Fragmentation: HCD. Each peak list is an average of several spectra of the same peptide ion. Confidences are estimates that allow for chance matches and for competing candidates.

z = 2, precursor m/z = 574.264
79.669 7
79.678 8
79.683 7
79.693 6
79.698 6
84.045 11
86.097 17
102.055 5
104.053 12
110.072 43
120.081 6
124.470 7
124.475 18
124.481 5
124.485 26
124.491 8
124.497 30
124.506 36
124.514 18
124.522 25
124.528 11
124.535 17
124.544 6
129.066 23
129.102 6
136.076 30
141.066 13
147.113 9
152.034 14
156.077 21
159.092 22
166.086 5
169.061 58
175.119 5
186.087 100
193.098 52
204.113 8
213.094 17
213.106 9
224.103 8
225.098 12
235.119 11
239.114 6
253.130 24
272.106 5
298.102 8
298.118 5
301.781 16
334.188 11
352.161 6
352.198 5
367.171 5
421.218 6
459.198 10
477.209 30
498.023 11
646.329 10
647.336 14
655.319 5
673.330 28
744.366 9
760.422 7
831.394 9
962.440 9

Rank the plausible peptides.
{"GQMSAPVHSSF": "99%"}

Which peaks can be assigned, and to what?
84.045 = Q-NH3 immonium | 104.053 = M immonium | 110.072 = H immonium | 120.081 = F immonium | 166.086 = y1 | 169.061 = b2-NH3 | 186.087 = b2 | 334.188 = int. PVH | 421.218 = int. PVHS | 459.198 = y4-H2O | 477.209 = y4 | 655.319 = y6-H2O | 673.330 = y6 | 744.366 = y7 | 831.394 = y8 | 962.440 = y9

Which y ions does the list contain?
y1, y4, y6, y7, y8 and y9.